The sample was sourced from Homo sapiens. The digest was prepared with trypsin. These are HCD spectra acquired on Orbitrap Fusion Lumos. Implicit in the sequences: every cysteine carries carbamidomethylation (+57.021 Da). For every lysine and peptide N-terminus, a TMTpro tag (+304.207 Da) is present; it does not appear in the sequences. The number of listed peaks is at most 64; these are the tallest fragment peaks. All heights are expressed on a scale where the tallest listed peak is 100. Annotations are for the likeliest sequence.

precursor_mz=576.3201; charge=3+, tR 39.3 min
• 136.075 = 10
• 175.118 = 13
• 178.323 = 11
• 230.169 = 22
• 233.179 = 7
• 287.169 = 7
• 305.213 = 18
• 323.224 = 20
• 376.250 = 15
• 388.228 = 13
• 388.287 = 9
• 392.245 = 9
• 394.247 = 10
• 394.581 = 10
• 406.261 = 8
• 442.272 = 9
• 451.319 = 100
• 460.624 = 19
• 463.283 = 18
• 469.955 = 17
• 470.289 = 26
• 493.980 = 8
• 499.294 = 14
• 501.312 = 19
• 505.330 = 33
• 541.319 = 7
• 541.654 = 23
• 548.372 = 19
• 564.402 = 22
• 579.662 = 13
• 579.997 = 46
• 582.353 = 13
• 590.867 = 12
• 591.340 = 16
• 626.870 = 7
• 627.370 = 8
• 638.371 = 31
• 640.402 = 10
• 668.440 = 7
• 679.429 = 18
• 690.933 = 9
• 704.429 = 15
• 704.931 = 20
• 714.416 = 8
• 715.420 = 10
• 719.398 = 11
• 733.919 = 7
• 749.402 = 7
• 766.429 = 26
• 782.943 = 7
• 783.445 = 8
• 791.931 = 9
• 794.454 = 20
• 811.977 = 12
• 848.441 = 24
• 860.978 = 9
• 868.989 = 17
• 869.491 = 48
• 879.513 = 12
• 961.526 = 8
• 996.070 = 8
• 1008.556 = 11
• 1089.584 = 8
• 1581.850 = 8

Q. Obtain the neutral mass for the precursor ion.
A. 1725.938 Da, obtained as 3 × (m/z − 1.00728).

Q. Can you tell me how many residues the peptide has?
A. Its length is 12 residues.

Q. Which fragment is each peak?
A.
- 638.371: y5
- 766.429: y6
- 848.441: b5
- 501.312: y4
- 305.213: intact tag
- 463.283: b2
- 591.340: b3
- 376.250: b1
- 175.118: y1
- 388.228: y3
- 879.513: y7
- 719.398: b4
- 1008.556: y8
- 1089.584: b7
- 961.526: b6
- 749.402: y6-NH3

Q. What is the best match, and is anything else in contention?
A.
- ASQQEIQHIVNR (0.99)

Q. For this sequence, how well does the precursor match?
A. m/z (calc) = 576.3222; error = -3.6 ppm.